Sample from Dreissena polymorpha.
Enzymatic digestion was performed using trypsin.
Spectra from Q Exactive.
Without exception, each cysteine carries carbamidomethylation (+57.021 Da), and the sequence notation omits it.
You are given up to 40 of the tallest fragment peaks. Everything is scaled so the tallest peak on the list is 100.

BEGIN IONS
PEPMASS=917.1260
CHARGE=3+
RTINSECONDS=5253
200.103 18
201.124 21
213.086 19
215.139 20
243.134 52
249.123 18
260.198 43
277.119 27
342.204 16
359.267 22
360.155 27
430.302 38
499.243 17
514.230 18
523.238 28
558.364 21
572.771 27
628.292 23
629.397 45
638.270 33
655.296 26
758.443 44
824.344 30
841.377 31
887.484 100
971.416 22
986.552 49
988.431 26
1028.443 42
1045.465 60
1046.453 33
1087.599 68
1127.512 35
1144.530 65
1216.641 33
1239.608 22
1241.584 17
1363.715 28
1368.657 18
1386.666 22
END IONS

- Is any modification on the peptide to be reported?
  The answer is no.

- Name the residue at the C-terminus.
  Lysine, written K.

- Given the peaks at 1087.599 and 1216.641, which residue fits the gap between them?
  A residue mass of 129.043, that of glutamate (E), matches the observed gap of 129.042.

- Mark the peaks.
  y2 = 260.198, y3 = 359.267, y4 = 430.302, y5 = 558.364, y6 = 629.397, y7 = 758.443, y8 = 887.484, y9 = 986.552, y10 = 1087.599, y11 = 1216.641, y12 = 1363.715, b5 = 655.296, b6 = 841.377, b7 = 988.431, b8 = 1045.465, b8++ = 523.238, b9 = 1144.530, b9++ = 572.771, b11 = 1386.666, b5-NH3 = 638.270, b6-NH3 = 824.344, b7-NH3 = 971.416, b8-NH3 = 1028.443, b8-H2O++ = 514.230, b9-NH3 = 1127.512, b10-H2O = 1239.608, b11-H2O = 1368.657, internal AQ = 200.103, internal TV = 201.124, internal LE-CO = 215.139, internal LE = 243.134, internal EF-CO = 249.123, internal EF = 277.119, internal VLE = 342.204

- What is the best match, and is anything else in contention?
  QHNFQWFGVLEFETVEEAQAVLK, probability 0.99

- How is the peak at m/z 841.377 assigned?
  m/z 841.377 corresponds to b6, i.e. the first 6 residues (QHNFQW), charge 1+.

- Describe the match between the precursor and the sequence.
  Referenced to the computed m/z of 917.1255, the error is +0.5 ppm.